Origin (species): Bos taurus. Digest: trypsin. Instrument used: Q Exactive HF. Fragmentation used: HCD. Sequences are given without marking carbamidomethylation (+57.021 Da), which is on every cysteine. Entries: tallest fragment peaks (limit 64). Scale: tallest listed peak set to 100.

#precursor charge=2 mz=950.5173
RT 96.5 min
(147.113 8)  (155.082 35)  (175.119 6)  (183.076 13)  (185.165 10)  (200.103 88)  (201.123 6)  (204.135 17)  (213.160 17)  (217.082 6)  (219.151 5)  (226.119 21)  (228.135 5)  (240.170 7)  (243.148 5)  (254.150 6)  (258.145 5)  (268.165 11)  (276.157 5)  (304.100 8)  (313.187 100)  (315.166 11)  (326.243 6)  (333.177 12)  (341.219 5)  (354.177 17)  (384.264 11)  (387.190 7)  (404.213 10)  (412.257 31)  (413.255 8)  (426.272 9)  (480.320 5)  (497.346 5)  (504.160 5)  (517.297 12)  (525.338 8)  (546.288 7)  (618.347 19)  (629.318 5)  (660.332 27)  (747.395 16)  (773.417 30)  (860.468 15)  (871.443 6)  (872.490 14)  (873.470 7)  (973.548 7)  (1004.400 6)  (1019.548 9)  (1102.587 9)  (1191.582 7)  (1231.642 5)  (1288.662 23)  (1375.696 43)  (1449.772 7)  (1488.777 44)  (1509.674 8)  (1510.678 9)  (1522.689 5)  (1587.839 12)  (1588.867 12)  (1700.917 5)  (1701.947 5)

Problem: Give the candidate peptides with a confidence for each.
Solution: AQLVLSGEELLETLQEK
Match confidence: high

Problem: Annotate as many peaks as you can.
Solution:
147.113 → y1 +K
276.157 → y2 +E
404.213 → y3 +Q
517.297 → y4 +L
618.347 → y5 +T
747.395 → y6 +E
860.468 → y7 +L
973.548 → y8 +L
1102.587 → y9 +E
1231.642 → y10 +E
1288.662 → y11 +G
1375.696 → y12 +S
1488.777 → y13 +L
1587.839 → y14 +V
1700.917 → y15 +L
200.103 → b2 +AQ
313.187 → b3 +L
412.257 → b4 +V
525.338 → b5 +L
258.145 → y2-H2O
387.190 → y3-NH3
183.076 → b2-NH3
497.346 → a5
185.165 → internal LV-CO
201.123 → internal LS
213.160 → internal LV
326.243 → internal LVL
341.219 → internal QLV
Probable second peptide in the scan: GPLPGVEFVLEHDGEEAPQQFSEDGDFVINNVEGK/4 at m/z 950.45, with b2 155.082, y2 204.135, b3 268.165, y3 333.177, y5 546.288, y6 660.332, y7 773.417, y9 1019.548